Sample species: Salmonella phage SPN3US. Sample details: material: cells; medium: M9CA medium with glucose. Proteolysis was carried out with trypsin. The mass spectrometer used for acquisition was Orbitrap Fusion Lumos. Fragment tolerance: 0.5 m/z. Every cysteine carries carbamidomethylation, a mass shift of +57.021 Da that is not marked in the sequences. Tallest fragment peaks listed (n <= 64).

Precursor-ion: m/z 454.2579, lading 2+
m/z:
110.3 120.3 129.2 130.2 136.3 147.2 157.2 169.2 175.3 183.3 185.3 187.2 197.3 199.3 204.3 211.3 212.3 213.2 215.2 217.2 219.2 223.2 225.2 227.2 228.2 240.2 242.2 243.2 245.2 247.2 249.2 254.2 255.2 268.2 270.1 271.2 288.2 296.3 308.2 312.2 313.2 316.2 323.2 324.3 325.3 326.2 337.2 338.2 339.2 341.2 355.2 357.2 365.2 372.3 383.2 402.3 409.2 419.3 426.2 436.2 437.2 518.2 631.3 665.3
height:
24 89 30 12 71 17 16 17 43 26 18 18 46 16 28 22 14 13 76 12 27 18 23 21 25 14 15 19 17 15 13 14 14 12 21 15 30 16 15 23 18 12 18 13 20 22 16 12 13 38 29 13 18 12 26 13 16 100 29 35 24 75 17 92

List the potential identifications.
1. ELFVMLR - high

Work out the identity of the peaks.
120.3 -> Imm-F | 175.3 -> y1 | 215.2 -> a2 | 225.2 -> b2-H2O | 243.2 -> b2 | 288.2 -> y2 | 372.3 -> b3-H2O | 419.3 -> y3 | 518.2 -> y4 | 665.3 -> y5